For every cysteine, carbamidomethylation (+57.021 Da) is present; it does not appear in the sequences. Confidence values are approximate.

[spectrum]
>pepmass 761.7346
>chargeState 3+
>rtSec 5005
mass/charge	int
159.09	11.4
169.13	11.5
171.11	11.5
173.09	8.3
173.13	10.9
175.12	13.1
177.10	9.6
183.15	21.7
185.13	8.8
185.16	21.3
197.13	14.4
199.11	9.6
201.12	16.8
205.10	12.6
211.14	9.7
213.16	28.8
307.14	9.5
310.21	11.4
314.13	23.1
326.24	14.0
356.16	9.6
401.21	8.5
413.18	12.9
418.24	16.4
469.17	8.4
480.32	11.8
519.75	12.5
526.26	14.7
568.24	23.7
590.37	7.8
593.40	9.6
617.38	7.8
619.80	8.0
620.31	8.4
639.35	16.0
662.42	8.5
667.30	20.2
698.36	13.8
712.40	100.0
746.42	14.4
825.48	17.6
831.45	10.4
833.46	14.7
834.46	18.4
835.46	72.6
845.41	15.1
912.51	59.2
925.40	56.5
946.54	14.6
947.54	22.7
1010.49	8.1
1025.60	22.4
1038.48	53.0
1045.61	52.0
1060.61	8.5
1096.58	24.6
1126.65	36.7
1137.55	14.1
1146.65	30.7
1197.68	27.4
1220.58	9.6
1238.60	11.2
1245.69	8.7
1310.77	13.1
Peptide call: SDEHVVSGNLVTPLPVILGHEA
Reliability: 99%
PTMs: none
Theoretical neutral mass: 2282.1907 Da
Precursor mass error: -3.8 ppm
Matched intensity: 41%
Bonds covered: 12 of 21
Residues the ladder does not order: S1-H4, S7-N9, P13-L14, P15-V16, H20-A22
Peaks accounted for: y3 (356.16), y4 (413.18), y5 (526.26), y6 (639.35), y8 (835.46), y8++ (418.24), y10 (1045.61), y11 (1146.65), b4 (469.17), b5 (568.24), b6 (667.30), b9 (925.40), b10 (1038.48), b10++ (519.75), b11 (1137.55), b12 (1238.60), b12++ (619.80), b12-H2O (1220.58), a10 (1010.49), int. LPV (310.21), int. VIL (326.24), int. PVILG (480.32), int. PVILGH (617.38), b12++ iso1 (620.31)

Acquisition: The biological material was derived from Homo sapiens. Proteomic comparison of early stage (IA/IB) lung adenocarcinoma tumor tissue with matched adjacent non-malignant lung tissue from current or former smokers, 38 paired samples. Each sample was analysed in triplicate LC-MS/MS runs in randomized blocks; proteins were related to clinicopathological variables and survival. Conditions of this sample: material: lung tissue; clinical group: adjacent non-malignant lung tissue; method: nanoLC-MS/MS, Q Exactive Plus, data-dependent, label-free. Fragmentation method: HCD.